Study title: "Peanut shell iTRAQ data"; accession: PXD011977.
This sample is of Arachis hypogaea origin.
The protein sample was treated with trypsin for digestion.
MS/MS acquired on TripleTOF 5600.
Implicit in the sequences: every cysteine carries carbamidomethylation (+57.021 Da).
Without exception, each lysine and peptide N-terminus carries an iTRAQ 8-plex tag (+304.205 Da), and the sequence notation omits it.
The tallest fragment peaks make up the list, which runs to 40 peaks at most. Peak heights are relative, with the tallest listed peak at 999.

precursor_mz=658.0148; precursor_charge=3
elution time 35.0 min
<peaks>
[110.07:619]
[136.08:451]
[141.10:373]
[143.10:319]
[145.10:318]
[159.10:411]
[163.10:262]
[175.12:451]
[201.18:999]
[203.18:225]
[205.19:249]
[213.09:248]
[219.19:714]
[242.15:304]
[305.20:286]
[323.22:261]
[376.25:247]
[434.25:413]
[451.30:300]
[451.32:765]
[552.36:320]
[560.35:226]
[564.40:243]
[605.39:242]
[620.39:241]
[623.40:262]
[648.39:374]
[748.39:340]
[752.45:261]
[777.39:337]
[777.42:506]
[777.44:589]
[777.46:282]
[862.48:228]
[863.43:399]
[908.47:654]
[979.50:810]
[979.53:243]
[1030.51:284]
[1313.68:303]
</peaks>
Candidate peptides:
1) ETLEMALQEATK	99%
Modifications: only the fixed ones
Chemical formula: C71[13C]14H146N20[15N]2O28S
Theoretical neutral mass: 1971.0808 Da
Mass error: -29.5 ppm
Matched intensity: 34%
Backbone bonds with an ion: 9 of 11
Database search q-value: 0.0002
Source protein: MAR-binding filament-like protein (Ahy_A07g037363, A0A445CII2)
Protein positions: 561-572
Observed mass: 1971.023 Da
Residues the ladder does not order: T2-L3, L7-Q8
Peak assignments:
ion	m/z
b1	434.25
y1	451.32
y2	552.36
y3-H2O	605.39
a3	620.39
y3	623.40
b3	648.39
y4	752.45
b4	777.44
y5-H2O	862.48
b5	908.47
b6	979.50